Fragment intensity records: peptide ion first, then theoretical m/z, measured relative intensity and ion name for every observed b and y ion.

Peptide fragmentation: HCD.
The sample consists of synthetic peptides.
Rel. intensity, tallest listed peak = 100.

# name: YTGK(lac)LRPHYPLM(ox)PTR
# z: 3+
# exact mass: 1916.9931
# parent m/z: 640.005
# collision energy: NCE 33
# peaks
175.119 → 21.5 y1+
265.118 → 26.1 b2+
276.167 → 3.0 y2+
317.173 → 2.3 y5++
365.699 → 26.1 y6++
373.219 → 15.1 y3+
447.231 → 10.0 y7++
513.280 → 35.8 b8++
520.255 → 13.3 y4+
522.256 → 3.9 b4+
594.812 → 15.3 b9++
633.339 → 10.4 y5+
635.340 → 4.9 b5+
642.338 → 6.5 y10++
643.338 → 5.6 b10++
698.880 → 17.4 y11++
699.880 → 17.0 b11++
730.392 → 57.4 y6+
791.441 → 11.0 b6+
798.938 → 4.1 y12++
827.448 → 100.0 y13++
877.972 → 54.1 y14++
893.455 → 7.4 y7+
1025.553 → 36.5 b8+
1127.567 → 6.5 y9+
1188.616 → 15.0 b9+

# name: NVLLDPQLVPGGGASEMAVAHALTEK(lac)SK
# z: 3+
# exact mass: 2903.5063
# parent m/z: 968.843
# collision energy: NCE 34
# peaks
147.113 → 6.9 y1+
214.119 → 96.1 b2+
234.145 → 6.6 y2+
327.203 → 79.2 b3+
434.261 → 16.7 y3+
440.287 → 8.6 b4+
555.314 → 5.5 b5+
563.304 → 9.1 y4+
664.351 → 16.8 y5+
777.435 → 12.2 y6+
787.398 → 2.9 y14++
848.472 → 17.7 y7+
893.509 → 3.3 b8+
908.449 → 8.4 y18++
956.975 → 100.0 y19++
985.531 → 27.8 y8+
1006.510 → 9.4 y20++
1056.568 → 31.2 y9+
1155.637 → 16.8 y10+
1175.607 → 10.4 y23++
1226.674 → 15.5 y11+
1289.663 → 4.0 y25++
1331.732 → 50.5 b14+
1357.714 → 14.0 y12+
1486.757 → 6.2 y13+
1573.789 → 7.3 y14+
1644.826 → 4.6 y15+
1758.869 → 3.5 y17+
1815.891 → 4.6 y18+
1912.943 → 55.0 y19+

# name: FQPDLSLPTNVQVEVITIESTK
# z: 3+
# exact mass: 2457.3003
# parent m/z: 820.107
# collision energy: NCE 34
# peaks
147.113 → 43.3 y1+
248.160 → 11.0 y2+
276.134 → 100.0 b2+
335.193 → 43.3 y3+
464.235 → 36.3 y4+
577.319 → 38.0 y5+
601.298 → 11.7 b5+
678.367 → 62.1 y6+
688.330 → 13.8 b6+
791.451 → 64.2 y7+
801.414 → 26.7 b7+
890.519 → 54.2 y8+
1019.562 → 81.3 y9+
1118.630 → 68.7 y10+
1246.689 → 35.4 y11+
1657.901 → 13.6 y15+

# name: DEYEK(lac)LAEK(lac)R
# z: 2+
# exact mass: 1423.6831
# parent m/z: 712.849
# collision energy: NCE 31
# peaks
175.119 → 60.8 y1+
245.077 → 76.9 b2+
375.235 → 48.2 y2+
408.140 → 18.6 b3+
444.761 → 7.3 y6++
504.278 → 32.4 y3+
537.183 → 8.0 b4+
575.315 → 100.0 y4+
590.814 → 1.6 y8++
688.399 → 87.8 y5+
737.299 → 9.5 b5+
850.383 → 5.6 b6+
888.515 → 65.6 y6+
921.420 → 3.0 b7+
1017.557 → 42.9 y7+
1050.463 → 1.6 b8+
1180.621 → 22.7 y8+
1250.579 → 3.9 b9+

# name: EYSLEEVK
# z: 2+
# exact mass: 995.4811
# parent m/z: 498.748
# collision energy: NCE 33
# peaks
147.113 → 48.3 y1+
246.181 → 51.6 y2+
293.113 → 7.2 b2+
375.224 → 16.1 y3+
434.227 → 32.4 y7++
504.266 → 79.7 y4+
617.350 → 31.0 y5+
704.383 → 100.0 y6+
867.446 → 6.7 y7+